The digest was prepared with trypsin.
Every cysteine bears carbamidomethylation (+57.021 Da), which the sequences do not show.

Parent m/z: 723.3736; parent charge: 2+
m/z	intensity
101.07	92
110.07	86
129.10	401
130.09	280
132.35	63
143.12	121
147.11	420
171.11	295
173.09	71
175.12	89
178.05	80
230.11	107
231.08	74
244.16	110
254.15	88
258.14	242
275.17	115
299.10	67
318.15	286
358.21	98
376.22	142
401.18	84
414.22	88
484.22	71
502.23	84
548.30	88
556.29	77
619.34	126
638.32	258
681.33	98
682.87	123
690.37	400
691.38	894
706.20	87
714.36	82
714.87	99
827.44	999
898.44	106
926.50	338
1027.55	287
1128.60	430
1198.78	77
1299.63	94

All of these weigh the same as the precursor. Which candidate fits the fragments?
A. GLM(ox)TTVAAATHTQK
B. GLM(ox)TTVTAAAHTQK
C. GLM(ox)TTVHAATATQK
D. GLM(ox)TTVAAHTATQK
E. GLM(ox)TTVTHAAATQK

Option C, GLM(ox)TTVHAATATQK.

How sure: almost certain, 99%
Fragment ions: 101.07 (immonium Q), 110.07 (immonium H), 129.10 (y_1-H2O), 130.09 (y_1-NH3), 143.12 (a_2), 147.11 (y_1), 171.11 (b_2), 173.09 (AT internal), 230.11 (TQ internal), 254.15 (b_3-CH4SO), 258.14 (y_2-NH3), 275.17 (y_2), 318.15 (b_3), 358.21 (y_3-H2O), 376.22 (y_3), 401.18 (b_4-H2O), 414.22 (y_8++), 502.23 (b_5-H2O), 548.30 (y_5), 556.29 (y_11-NH3++), 619.34 (y_6), 638.32 (y_12++), 690.37 (y_7), 691.38 (p-CH4SO++), 714.36 (p-H2O++), 714.87 (p-H2O++ M+1), 827.44 (y_8), 898.44 (b_9), 926.50 (y_9), 1027.55 (y_10), 1128.60 (y_11), 1299.63 (b_13)